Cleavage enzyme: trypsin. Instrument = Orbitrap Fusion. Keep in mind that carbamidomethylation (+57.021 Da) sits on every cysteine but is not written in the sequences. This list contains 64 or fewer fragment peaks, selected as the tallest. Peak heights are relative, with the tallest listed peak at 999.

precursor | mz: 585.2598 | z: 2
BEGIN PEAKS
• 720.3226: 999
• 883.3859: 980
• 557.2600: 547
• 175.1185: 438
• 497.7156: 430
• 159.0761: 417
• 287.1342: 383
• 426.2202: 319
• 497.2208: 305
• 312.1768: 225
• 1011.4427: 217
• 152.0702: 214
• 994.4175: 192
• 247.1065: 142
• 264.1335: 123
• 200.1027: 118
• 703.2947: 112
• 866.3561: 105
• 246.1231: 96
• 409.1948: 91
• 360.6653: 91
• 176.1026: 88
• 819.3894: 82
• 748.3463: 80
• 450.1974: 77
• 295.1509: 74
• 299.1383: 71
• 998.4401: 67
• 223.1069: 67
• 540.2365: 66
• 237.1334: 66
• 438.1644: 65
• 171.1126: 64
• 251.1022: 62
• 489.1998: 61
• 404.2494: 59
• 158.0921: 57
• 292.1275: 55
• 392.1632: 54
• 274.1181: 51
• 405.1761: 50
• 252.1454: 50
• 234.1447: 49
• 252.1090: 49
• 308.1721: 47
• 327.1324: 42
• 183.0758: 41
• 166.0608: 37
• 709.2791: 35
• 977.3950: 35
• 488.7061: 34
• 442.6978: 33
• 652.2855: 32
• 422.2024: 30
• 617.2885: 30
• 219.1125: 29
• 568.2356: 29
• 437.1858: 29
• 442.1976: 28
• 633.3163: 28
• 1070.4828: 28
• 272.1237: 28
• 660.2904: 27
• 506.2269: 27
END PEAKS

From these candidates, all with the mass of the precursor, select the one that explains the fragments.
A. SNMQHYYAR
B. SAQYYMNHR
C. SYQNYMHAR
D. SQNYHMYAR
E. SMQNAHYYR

(B)
Matched b and y ions: 1 for A, 13 for B, 2 for C, 1 for D and 1 for E.

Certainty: very strong, 99%
Peak annotations:
y1-NH3 158.09
b2 159.08
y1 175.12
internal AQ 200.10
internal NH 252.11
internal QY-CO 264.13
b3 287.13
internal QY 292.13
y2-NH3 295.15
internal YY-CO 299.14
y2 312.18
internal YY 327.13
y5^2 360.67
y3-NH3 409.19
a4 422.20
y3 426.22
y6^2 442.20
b4 450.20
b8-H2O^2 489.20
y7-NH3^2 497.72
y7^2 506.23
y4-NH3 540.24
y4 557.26
y5-NH3 703.29
y5 720.32
y6-NH3 866.36
y6 883.39
b8-H2O 977.40
y7-NH3 994.42
y7 1011.44